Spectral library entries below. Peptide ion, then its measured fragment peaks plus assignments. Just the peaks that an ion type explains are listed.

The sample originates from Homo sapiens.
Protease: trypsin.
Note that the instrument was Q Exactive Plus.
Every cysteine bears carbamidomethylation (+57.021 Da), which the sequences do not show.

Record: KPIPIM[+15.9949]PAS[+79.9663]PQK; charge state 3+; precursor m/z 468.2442
129.102|11 (y1-H2O);
183.150|6 (PI-CO internal);
211.143|10 (PI internal);
226.155|6 (b2);
321.227|11 (b3-H2O);
339.238|45 (b3);
358.181|9 (PIM[+15.9949] internal);
372.226|13 (y3);
436.289|35 (b4);
441.246|27 (y4-H3PO4);
549.375|100 (b5);
609.336|72 (y6-H3PO4);
707.307|32 (y6)
Match probability: 99%